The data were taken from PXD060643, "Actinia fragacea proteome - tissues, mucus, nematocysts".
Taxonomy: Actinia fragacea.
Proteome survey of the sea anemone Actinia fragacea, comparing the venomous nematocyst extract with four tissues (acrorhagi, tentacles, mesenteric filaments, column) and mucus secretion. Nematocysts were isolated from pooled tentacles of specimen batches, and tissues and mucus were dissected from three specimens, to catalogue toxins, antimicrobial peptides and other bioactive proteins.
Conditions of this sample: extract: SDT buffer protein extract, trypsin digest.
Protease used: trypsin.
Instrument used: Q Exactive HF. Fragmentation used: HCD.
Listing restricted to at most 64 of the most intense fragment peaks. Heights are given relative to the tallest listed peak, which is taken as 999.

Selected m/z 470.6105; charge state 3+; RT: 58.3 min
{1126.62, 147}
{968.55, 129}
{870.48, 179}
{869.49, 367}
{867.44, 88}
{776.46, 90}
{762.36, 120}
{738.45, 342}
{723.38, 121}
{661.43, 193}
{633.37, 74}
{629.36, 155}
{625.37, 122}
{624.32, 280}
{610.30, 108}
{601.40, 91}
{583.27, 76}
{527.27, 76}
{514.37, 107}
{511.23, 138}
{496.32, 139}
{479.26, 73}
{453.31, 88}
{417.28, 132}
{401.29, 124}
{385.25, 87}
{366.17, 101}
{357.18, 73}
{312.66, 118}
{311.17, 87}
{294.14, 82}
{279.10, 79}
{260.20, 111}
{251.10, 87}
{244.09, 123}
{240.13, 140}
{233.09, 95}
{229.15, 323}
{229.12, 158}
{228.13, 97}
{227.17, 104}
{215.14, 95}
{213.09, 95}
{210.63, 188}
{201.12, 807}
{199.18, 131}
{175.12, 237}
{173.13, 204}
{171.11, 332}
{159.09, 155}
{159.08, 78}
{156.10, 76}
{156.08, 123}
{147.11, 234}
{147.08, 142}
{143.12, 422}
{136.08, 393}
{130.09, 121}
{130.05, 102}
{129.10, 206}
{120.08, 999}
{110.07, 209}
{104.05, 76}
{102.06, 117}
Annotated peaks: 147.11 [y1], 260.20 [y2], 496.32 [y4], 625.37 [y5], 738.45 [y6], 869.49 [y7], 968.55 [y8], 1126.62 [y10], 171.11 [b2], 129.10 [y1-H2O], 130.09 [y1-NH3], 143.12 [a2], 228.13 [internal GIG], 366.17 [internal EHV], 479.26 [internal LEHV], 511.23 [internal MLEH], 102.06 [Imm-E], 104.05 [Imm-M], 110.07 [Imm-H]
First choice: LGIGTVMLEHVLK
Estimated confidence: firm, 99%
Calculated mass: 1408.8112 Da | Mass error: -1.1 ppm | Share of listed intensity explained: 32% | Bond coverage: 9 of 12 | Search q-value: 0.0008 | Source protein: N-terminal methionine N(alpha)-acetyltransferase NatE (LOC116291812, A0A6P8HGD2) | Position in protein: 87-99 | Neutral mass: 1408.810 Da | Order not shown by the fragments: L1-G2, G4-T5, H10-V11